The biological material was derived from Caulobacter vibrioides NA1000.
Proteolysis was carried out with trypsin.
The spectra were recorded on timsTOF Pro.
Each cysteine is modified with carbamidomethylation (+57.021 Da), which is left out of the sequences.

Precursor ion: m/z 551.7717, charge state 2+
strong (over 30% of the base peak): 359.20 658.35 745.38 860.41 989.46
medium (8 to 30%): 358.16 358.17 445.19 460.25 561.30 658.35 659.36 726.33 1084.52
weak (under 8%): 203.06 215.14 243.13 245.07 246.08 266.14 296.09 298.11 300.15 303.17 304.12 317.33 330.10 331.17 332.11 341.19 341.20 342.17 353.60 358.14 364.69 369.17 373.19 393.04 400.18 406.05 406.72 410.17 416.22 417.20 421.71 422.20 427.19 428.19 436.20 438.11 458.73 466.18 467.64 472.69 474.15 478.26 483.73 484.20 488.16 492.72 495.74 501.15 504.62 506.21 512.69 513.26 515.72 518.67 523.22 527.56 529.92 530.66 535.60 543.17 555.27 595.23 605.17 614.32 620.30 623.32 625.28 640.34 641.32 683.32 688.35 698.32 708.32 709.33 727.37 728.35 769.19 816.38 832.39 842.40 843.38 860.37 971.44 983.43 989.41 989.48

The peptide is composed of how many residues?
10 residues in total.

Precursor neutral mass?
1101.529 Da; that is (m/z − 1.00728) times 2.

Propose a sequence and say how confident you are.
IEDSPTTPSR, 0.99

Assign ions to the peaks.
* 215.14 = a2+
* 243.13 = b2+
* 245.07 = int ED
* 300.15 = int PTT
* 332.11 = int EDS
* 341.20 = y3-H2O+
* 342.17 = y3-NH3+
* 358.16 = b3+
* 359.20 = y3+
* 364.69 = y7-NH3++
* 373.19 = y7++
* 417.20 = a4+
* 421.71 = y8-H2O++
* 422.20 = y8-NH3++
* 445.19 = b4+
* 460.25 = y4+
* 561.30 = y5+
* 625.28 = b6-H2O+
* 640.34 = y6-H2O+
* 641.32 = y6-NH3+
* 658.35 = y6+
* 726.33 = b7-H2O+
* 727.37 = y7-H2O+
* 728.35 = y7-NH3+
* 745.38 = y7+
* 842.40 = y8-H2O+
* 843.38 = y8-NH3+
* 860.41 = y8+
* 971.44 = y9-H2O+
* 989.46 = y9+